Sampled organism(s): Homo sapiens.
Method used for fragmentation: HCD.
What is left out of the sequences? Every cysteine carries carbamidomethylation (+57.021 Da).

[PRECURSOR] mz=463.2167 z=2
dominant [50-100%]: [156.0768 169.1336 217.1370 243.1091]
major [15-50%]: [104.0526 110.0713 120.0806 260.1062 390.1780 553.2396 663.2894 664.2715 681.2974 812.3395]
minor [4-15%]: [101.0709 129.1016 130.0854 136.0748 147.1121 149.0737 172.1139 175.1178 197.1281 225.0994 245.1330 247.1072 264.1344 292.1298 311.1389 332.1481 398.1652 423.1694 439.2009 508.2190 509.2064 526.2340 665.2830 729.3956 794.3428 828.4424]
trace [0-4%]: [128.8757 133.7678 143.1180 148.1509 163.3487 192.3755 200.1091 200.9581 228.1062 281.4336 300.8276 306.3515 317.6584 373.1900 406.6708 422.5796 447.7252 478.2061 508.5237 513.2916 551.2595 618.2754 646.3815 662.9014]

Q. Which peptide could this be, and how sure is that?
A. IMQYFSH, high

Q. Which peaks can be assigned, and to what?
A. 101.0709 [imm(Q)], 104.0526 [imm(M)], 110.0713 [imm(H)], 120.0806 [imm(F)], 136.0748 [imm(Y)], 156.0768 [y1+], 217.1370 [a2+], 225.0994 [y2-H2O+], 243.1091 [y2+], 245.1330 [b2+], 260.1062 [int(MQ)], 264.1344 [int(QY-CO)], 292.1298 [int(QY)], 311.1389 [int(YF)], 332.1481 [y5-H2O++], 373.1900 [b3+], 390.1780 [y3+], 398.1652 [y6-NH3++], 406.6708 [y6++], 423.1694 [int(MQY)], 439.2009 [int(QYF)], 553.2396 [y4+], 663.2894 [y5-H2O+], 664.2715 [y5-NH3+], 681.2974 [y5+], 812.3395 [y6+]

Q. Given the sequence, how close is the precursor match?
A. Error in ppm: +2.7 (calculated m/z 463.2155).

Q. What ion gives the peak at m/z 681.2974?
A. The signal at m/z 681.2974 corresponds to y5+, namely the last 5 residues (QYFSH), charge 1+.

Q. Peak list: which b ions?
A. b2 and b3.

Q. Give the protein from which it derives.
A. Thyroglobulin (TG, P01266), residues 2655 to 2661.